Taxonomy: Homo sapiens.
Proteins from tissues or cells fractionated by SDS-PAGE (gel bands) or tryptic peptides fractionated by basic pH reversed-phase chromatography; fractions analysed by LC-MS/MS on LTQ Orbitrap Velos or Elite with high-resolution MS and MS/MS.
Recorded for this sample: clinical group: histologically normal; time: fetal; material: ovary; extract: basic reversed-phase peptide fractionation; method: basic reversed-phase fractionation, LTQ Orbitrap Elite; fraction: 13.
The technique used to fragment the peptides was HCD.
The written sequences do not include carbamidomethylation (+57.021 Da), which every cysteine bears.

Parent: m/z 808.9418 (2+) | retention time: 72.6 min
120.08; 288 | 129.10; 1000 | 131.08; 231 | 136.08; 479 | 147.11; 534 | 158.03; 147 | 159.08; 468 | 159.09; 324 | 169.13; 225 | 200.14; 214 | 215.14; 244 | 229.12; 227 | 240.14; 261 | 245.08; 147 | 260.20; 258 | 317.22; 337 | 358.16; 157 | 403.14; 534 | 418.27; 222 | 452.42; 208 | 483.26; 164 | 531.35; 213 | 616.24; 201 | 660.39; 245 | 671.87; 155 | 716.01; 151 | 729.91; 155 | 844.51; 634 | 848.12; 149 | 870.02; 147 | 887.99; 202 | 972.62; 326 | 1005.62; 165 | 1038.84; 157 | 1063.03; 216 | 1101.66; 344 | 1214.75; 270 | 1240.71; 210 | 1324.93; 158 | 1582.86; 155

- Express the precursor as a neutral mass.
  The calculation (m/z − 1.00728) × 2 returns 1615.869 Da.

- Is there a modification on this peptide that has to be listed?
  The answer is no.

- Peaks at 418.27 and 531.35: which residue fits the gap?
  Delta = 113.08; match: leucine or isoleucine (L/I) (residue mass 113.08).

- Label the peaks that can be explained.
  y1 +K 147.11, y2 +L 260.20, y3 +G 317.22, y4 +T 418.27, y5 +L 531.35, y6 +E 660.39, y8 +AL 844.51, y9 +K 972.62, y10 +E 1101.66, y13 2+ +EDL 729.91, b2 +SA 159.08, b4 +ED 403.14, y1-H2O 129.10, a2 131.08, internal KA 200.14, internal LT 215.14, internal DL 229.12, internal ED 245.08, internal EDL 358.16

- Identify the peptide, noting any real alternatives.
  SAEDLEKALELTGLK
Confidence: 0.99